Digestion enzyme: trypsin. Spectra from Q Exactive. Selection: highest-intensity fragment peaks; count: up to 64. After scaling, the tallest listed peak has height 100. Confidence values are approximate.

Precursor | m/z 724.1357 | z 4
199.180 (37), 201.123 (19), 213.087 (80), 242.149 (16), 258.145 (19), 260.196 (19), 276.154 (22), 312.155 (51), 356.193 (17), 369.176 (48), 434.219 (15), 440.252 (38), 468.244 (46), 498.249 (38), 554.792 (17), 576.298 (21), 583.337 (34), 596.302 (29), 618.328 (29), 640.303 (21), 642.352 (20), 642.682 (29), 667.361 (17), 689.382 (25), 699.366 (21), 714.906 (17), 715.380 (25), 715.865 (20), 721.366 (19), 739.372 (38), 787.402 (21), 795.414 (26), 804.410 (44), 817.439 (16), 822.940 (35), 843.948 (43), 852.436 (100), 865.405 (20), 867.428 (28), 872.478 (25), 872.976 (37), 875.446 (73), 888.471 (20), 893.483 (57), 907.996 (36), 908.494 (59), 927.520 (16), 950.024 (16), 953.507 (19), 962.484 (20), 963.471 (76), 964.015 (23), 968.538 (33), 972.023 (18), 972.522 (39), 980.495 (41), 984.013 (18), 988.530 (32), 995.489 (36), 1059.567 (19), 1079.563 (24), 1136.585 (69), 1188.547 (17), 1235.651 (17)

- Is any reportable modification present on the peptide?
  No, none to report.

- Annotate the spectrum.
    276.154 y2
  576.298 y5
  689.382 y6
  804.410 y7
  875.446 y8
  988.530 y9
  1059.567 y10
  787.402 y14 2+
  843.948 y15 2+
  893.483 y16 2+
  950.024 y17 2+
  640.303 b6
  739.372 b7
  867.428 b8
  434.219 b8 2+
  995.489 b9
  498.249 b9 2+
  554.792 b10 2+
  953.507 b17 2+
  258.145 y2-H2O
  721.366 b7-H2O
  356.193 int VQQ

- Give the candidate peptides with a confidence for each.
  SVSHQTVQQLVLEKEQALADLNSVEK
Assignment confidence: 0.99

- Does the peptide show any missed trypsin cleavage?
  Cleavage did not occur after K14; the total is 1.